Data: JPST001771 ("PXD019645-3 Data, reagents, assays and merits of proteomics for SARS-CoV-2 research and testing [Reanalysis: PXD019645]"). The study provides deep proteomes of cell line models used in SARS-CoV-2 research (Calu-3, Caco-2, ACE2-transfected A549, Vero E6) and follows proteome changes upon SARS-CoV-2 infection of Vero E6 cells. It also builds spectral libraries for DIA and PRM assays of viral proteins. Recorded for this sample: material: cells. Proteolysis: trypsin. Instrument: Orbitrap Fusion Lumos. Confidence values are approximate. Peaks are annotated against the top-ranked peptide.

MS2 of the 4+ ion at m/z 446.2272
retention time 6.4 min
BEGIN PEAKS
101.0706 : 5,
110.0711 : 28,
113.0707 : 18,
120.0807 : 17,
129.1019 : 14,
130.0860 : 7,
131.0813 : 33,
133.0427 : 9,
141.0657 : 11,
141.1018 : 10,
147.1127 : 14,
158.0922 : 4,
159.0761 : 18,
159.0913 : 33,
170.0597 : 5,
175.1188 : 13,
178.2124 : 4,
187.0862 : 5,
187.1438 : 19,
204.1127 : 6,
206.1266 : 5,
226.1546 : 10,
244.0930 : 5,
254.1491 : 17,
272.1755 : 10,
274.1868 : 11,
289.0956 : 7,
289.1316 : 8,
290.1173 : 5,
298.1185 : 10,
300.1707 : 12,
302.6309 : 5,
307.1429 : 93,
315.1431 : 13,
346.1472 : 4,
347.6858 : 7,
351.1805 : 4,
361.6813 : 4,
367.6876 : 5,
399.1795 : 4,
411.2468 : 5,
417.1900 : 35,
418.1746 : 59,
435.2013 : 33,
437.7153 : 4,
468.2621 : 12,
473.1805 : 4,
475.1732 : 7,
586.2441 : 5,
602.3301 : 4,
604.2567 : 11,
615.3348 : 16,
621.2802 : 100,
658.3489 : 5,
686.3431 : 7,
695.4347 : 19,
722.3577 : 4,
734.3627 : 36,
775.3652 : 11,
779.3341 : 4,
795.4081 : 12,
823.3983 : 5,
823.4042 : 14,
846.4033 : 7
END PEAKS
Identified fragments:
131.0813	a2
110.0711	Imm-H
159.0761	b2
120.0807	Imm-F
254.1491	b3-H2O
615.3348	y5
823.4042	b7
175.1188	y1
468.2621	y4
795.4081	a7
274.1868	y2
775.3652	y6
141.0657	b2-H2O
133.0427	Imm-C(cam)
846.4033	y7
686.3431	b6
658.3489	a6
411.2468	y3
206.1266	y3^2
158.0922	y1-NH3
Leading candidate: TGLREEHLAC(cam)FGHVR
Certainty: 0.99
Modifications: carbamidomethylation on C10
Molecular formula: C76H120N26O22S
Calculated monoisotopic mass: 1780.8791 Da
Mass error: +0.3 ppm
Share of listed intensity explained: 28%
Backbone bonds with an ion: 10 of 14